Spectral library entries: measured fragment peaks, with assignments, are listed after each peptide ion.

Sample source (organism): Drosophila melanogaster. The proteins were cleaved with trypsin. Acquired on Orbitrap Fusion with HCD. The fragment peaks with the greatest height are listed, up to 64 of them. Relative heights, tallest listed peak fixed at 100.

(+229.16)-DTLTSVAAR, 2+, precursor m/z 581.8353
136.076	7	?
158.093	27	y1-NH3
175.119	100	y1
187.108	21	int SV
188.160	6	?
229.130	26	y2-NH3
230.170	45	whole tag
246.156	7	y2
248.181	11	?
273.213	14	?
277.150	6	?
300.167	23	y3-NH3
317.193	9	y3
321.687	5	?
333.692	7	?
344.685	6	?
345.197	49	b1
356.197	16	?
358.682	6	?
365.203	20	?
376.276	6	?
414.737	10	?
416.262	6	y4
418.250	12	a2
424.251	7	?
446.245	28	b2
487.271	5	?
503.294	13	y5
529.319	8	?
531.334	9	a3
553.294	17	?
559.330	29	b3
559.822	37	?
566.831	6	?
572.831	33	parent-H2O++
586.340	9	?
604.342	22	y6
616.351	6	?
642.367	15	b4-H2O
657.377	8	?
660.378	31	b4
703.384	7	?
716.358	9	?
717.427	19	y7
719.415	8	a5
729.399	49	b5-H2O
747.410	89	b5
774.449	9	?
800.468	7	y8-H2O
818.475	95	y8
828.468	24	b6-H2O
843.443	6	?
846.478	42	b6
917.516	47	b7
933.502	25	?
961.511	5	?
963.519	6	?
977.470	6	?
987.519	6	?
988.559	14	b8
990.525	6	?
1004.539	48	?
1005.538	92	?
1007.545	92	?
Probability: 99%

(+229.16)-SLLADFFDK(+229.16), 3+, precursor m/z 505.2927
120.081	96	Imm-F
187.071	2	int AD
210.148	2	?
217.097	2	?
230.170	17	whole tag
235.107	7	int DF-CO
248.180	3	?
263.102	2	int DF
265.141	8	?
267.149	4	?
289.207	2	a1
299.061	2	?
299.151	2	?
301.058	2	?
317.201	10	b1
376.275	48	y1
402.290	5	a2
412.276	2	b2-H2O
418.995	4	?
430.285	31	b2
459.293	2	?
464.156	2	?
491.302	77	y2
515.375	4	a3
543.370	33	b3
614.407	15	b4
620.359	2	y3-H2O
631.434	2	?
638.370	34	y3
657.448	3	?
728.431	2	?
729.433	100	b5
785.438	4	y4
848.507	5	a6
876.502	10	b6
Probability: 99%

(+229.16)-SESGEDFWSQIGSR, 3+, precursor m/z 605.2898
120.081	33	Imm-F
132.081	5	?
136.076	4	?
158.092	4	y1-NH3
159.092	50	Imm-W
170.060	2	?
175.086	2	?
175.119	12	y1
187.071	5	int GE
187.086	3	?
197.128	2	?
216.098	9	int SQ
230.170	26	whole tag
235.108	3	?
245.124	2	y2-NH3
248.180	8	?
262.151	3	y2
300.155	2	?
302.145	5	y3-NH3
317.202	4	b1
319.172	18	y3
343.254	2	?
376.275	16	?
415.229	4	y4-NH3
418.250	2	a2
432.256	17	y4
433.296	2	?
446.244	10	b2
475.344	4	?
489.360	2	?
490.319	4	?
513.359	3	?
515.266	3	b3-H2O
533.276	9	b3
543.288	5	y5-NH3
560.314	13	y5
561.356	3	?
563.306	4	?
584.261	3	?
584.347	3	?
584.396	4	?
590.298	13	b4
628.386	3	?
629.336	3	y6-H2O
630.318	2	y6-NH3
647.346	64	y6
676.389	3	?
684.351	3	?
691.345	6	a5
719.340	14	b5
762.382	5	?
771.446	3	?
777.437	2	?
816.359	5	b6-H2O
833.426	27	y7
833.898	2	?
834.367	100	b6
935.508	2	?
953.441	9	a7
963.501	7	?
980.493	3	y8
981.436	27	b7
1095.520	2	y9
1107.479	2	?
Probability: 99%

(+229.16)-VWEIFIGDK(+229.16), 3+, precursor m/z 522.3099
120.081	47	Imm-F
149.023	4	?
171.113	1	int IG
176.160	1	?
226.180	11	?
230.170	17	whole tag
233.165	7	int IF-CO
261.160	1	int IF
300.148	1	?
300.173	1	?
301.243	5	a1
329.238	15	b1
376.275	34	y1
469.297	1	?
487.324	2	a2
491.303	16	y2
515.319	11	b2
530.313	2	y3-H2O
547.322	2	?
548.324	100	y3
616.366	12	a3
643.356	2	?
644.360	99	b3
661.408	24	y4
729.450	9	a4
757.445	66	b4
808.477	6	y5
860.524	1	?
876.519	6	a5
904.513	23	b5
Probability: 99%

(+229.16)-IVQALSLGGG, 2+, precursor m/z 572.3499
120.081	4	?
133.061	7	y2
136.076	2	?
143.118	2	int LG-CO
155.118	1	?
171.113	6	int LG
173.128	12	int LS-CO
183.113	6	int LS-H2O
190.082	12	y3
201.123	10	int LS
228.134	3	int VQ
230.170	10	whole tag
233.165	2	?
254.150	7	?
258.145	4	int SLG
271.697	2	?
276.160	3	?
285.166	5	?
285.694	14	?
301.243	2	?
303.166	3	y4
315.259	7	a1
318.705	2	?
319.695	2	?
321.212	9	?
327.710	3	?
329.238	3	?
332.702	3	?
341.707	7	?
343.254	18	b1
376.275	3	?
398.249	3	?
412.265	4	?
414.327	2	a2
416.270	2	?
421.270	10	?
442.322	27	b2
454.810	6	?
459.349	5	?
468.276	2	?
485.291	2	?
503.302	4	?
542.386	4	a3
551.314	2	?
560.324	1	?
569.324	4	?
570.381	65	b3
576.355	3	?
586.339	6	?
604.350	10	?
613.423	9	a4
624.391	5	b4-NH3
640.413	2	?
641.418	100	b4
682.408	5	?
717.434	2	?
726.507	5	a5
754.502	34	b5
795.492	4	?
797.544	1	?
813.539	5	a6
823.523	51	b6-H2O
841.534	39	b6
936.607	2	b7-H2O
Probability: 99%

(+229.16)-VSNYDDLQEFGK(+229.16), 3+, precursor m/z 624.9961
120.081	16	Imm-F
136.076	25	Imm-Y
176.160	1	?
187.072	2	?
201.124	6	int DL-CO
212.103	2	?
213.087	2	?
229.118	2	int DL
230.114	3	int QE-CO
230.170	26	whole tag
231.061	3	int DD
231.113	5	?
240.098	4	int QE-H2O
241.082	5	?
242.150	3	int LQ
248.181	2	?
249.123	2	?
258.109	6	int QE
259.107	1	?
279.098	2	int YD
290.687	2	y3++
298.140	1	?
301.244	6	a1
304.129	1	?
320.124	1	?
324.682	2	?
329.239	17	b1
350.135	5	?
376.276	22	y1
394.125	3	int YDD
410.232	4	y5-H2O++
416.271	9	b2
433.297	78	y2
477.324	3	?
489.360	4	?
502.319	3	a3
512.304	2	b3-H2O
530.314	39	b3
580.366	56	y3
618.403	2	?
665.383	5	a4
675.425	16	?
687.461	4	?
691.399	6	y4-H2O
692.314	2	?
693.378	13	b4
709.409	31	y4
788.509	8	?
791.378	3	b5-NH3
802.430	2	?
808.405	18	b5
820.441	8	y5-NH3
837.468	7	y5
851.448	4	?
901.594	1	?
905.422	3	b6-H2O
906.409	4	b6-NH3
922.430	1	?
923.433	100	b6
1008.521	2	a7
1036.517	10	b7
1037.520	10	b7 isotope
1164.575	2	b8
1165.578	2	b8 isotope
Probability: 99%